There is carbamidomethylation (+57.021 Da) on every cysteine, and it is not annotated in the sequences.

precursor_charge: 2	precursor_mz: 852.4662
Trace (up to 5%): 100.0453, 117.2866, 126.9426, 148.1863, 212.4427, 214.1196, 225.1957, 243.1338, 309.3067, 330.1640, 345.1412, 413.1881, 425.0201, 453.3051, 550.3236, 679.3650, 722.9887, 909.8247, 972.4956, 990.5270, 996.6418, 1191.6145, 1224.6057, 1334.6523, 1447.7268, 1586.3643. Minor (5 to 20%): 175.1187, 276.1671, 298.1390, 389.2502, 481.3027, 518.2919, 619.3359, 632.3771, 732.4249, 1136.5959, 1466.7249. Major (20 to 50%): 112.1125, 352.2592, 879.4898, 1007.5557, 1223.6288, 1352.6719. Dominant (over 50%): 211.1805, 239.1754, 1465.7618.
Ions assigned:
- y1, 175.1187
- a2, 211.1805
- b2, 239.1754
- int. LE, 243.1338
- y2, 276.1671
- int. LES, 330.1640
- int. SEQ, 345.1412
- b3, 352.2592
- y3, 389.2502
- a4, 453.3051
- b4, 481.3027
- y4, 518.2919
- b5-H2O, 550.3236
- y5, 619.3359
- b6-H2O, 679.3650
- y6, 732.4249
- y7, 879.4898
- b8, 972.4956
- y8-NH3, 990.5270
- y8, 1007.5557
- y9, 1136.5959
- y10, 1223.6288
- y11-H2O, 1334.6523
- y11, 1352.6719
- y12-H2O, 1447.7268
- y12, 1465.7618
Peptide call: (+26.02)-VLLESEQFLTELTR, probability 80%
Precursor neutral mass: 1702.918 Da

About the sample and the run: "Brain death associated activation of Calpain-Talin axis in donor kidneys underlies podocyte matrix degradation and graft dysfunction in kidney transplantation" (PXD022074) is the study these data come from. The analysed material came from Homo sapiens. Experimental condition: run type: fraction series; material: kidney cortex biopsy, pooled; fraction: gel slice 22. Cleaved with trypsin. Source instrument: Q Exactive HF.